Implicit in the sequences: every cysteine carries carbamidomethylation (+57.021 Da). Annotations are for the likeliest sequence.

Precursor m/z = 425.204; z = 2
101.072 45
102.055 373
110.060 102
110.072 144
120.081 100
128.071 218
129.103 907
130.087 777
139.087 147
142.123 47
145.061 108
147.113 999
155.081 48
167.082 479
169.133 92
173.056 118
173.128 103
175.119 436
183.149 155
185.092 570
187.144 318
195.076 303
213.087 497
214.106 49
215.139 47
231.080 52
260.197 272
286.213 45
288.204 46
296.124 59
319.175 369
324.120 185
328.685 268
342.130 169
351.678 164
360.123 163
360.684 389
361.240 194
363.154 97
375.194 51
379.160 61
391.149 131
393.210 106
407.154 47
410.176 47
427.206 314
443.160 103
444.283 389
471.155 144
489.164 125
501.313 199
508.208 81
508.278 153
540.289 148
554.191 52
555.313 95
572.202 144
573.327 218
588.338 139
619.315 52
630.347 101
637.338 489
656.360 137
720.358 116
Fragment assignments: -
Interpretation: unassigned

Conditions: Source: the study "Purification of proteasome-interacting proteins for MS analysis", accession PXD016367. Organism: Homo sapiens. Recorded for this sample: strain: HCT116; material: cells; genotype: PSMD6-EGFP-3xFLAG knock-in (homozygous); treatment: formaldehyde cross-linking 0.2%; extract: anti-FLAG pull-down, FLAG peptide elution. Cleavage enzyme: trypsin. Fragmentation was carried out by HCD, with Q Exactive as the instrument.